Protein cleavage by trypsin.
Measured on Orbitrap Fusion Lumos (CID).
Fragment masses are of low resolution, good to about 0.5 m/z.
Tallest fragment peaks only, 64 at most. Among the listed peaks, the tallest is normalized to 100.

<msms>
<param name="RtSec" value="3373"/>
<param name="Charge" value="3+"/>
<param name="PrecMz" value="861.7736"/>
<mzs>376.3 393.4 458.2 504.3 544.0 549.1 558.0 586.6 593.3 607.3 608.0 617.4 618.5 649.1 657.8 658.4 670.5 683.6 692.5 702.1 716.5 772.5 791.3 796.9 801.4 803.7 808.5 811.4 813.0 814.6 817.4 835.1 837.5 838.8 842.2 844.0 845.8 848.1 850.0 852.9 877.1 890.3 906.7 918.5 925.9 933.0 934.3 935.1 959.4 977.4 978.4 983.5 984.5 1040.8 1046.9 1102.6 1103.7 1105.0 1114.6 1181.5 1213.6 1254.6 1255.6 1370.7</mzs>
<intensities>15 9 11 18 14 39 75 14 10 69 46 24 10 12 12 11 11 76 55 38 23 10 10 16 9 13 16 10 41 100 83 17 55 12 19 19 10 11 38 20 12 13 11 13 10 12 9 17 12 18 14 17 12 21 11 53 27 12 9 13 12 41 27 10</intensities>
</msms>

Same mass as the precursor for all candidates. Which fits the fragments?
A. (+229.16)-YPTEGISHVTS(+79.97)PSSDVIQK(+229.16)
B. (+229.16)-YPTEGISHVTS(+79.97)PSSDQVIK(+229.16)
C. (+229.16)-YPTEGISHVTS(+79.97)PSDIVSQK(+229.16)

A, which is (+229.16)-YPTEGISHVTS(+79.97)PSSDVIQK(+229.16). Matched b and y ions: 21 for A, 17 for B and 16 for C.

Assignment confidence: fairly high
Fragment assignments: 376.3: y1; 504.3: y2; 558.0: b8++; 607.3: b9++; 617.4: y3; 618.5: y3 isotope; 657.8: b10++; 692.5: b11-H3PO4++; 716.5: y4; 877.1: b14++; 890.3: b6; 918.5: y6; 935.1: b16-H3PO4++; 959.4: b7-H2O; 977.4: b7; 978.4: b7 isotope; 1040.8: b17++; 1102.6: y8; 1103.7: y8 isotope; 1105.0: b18++; 1114.6: b8; 1213.6: b9; 1370.7: y10